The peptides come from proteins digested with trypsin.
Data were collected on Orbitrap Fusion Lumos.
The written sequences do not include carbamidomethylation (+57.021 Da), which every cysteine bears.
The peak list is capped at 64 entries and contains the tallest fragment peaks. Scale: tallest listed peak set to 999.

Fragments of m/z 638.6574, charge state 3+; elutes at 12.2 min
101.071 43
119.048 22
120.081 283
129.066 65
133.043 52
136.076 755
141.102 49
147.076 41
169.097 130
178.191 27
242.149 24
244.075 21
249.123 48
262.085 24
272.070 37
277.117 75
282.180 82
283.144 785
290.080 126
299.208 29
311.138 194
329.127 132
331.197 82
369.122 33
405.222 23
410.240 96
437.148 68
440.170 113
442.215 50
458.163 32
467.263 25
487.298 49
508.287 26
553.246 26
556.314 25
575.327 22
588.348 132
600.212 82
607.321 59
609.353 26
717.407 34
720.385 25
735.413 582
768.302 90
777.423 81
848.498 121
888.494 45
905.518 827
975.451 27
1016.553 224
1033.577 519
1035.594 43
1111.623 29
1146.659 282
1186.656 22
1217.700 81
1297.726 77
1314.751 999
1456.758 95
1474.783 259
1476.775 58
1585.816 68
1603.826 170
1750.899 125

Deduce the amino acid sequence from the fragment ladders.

The neutral mass is 1912.950 Da for the 3+ precursor at m/z 638.6574.

In the y series, reading runs from the C-terminus and begins at water plus a proton (19.018):
y ion 331.197: +312.179 = residues left unassigned
y ion 487.298: +156.101 = R
y ion 588.348: +101.050 = T
y ion 735.413: +147.065 = F
y ion 848.498: +113.085 = L/I
y ion 905.518: +57.020 = G
y ion 1033.577: +128.059 = Q
y ion 1146.659: +113.082 = L/I
y ion 1217.700: +71.041 = A
y ion 1314.751: +97.051 = P
y ion 1474.783: +160.032 = C(+57.02)
y ion 1603.826: +129.043 = E
y ion 1750.899: +147.073 = F
Step from the final y ion to the whole peptide (MH+): 163.06 = Y

b-ion ladder, read starting at the N-terminus, from a single proton (1.007):
b2 311.138: +310.131 = perhaps F + Y (order unknown)
b4 600.212: +289.074 = perhaps C(+57.02) + E (order unknown)
b6 768.302: +168.090 = perhaps A + P (order unknown)

Together the steps give YFECPALQGLFTR<312.179>, with each open stretch written as its mass. Read L as L or I.

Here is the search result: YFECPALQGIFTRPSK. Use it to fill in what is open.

The gap of 312.179 is PSK, calculated 312.180.
Total: 1912.951 Da calculated, 1912.950 Da from the precursor.

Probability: 0.99
Fragment assignments:
1314.75,y12
905.52,y8
283.14,a2
136.08,Imm-Y
735.41,y6
1033.58,y9
120.08,Imm-F
1146.66,y10
1474.78,y13
1016.55,y9-NH3
311.14,b2
1603.83,y14
329.13,int. CPA
588.35,y5
169.10,int. PA
290.08,int. EC
1750.90,y15
848.50,y7
410.24,int. PALQ
768.30,b6
600.21,b4
331.20,y3
282.18,int. PAL
1217.70,y11
1297.73,y12-NH3
277.12,int. FE
437.15,int. FEC
1585.82,y14-H2O
133.04,Imm-C(cam)
442.22,int. CPAL
141.10,int. PA-CO
487.30,y4
249.12,int. FT
888.49,y8-NH3
101.07,Imm-Q
272.07,int. EC-H2O
717.41,y6-H2O
609.35,y11²⁺
508.29,y9-H2O²⁺
467.26,int. PALQG
242.15,int. LQ
262.09,int. EC-CO
405.22,int. FTR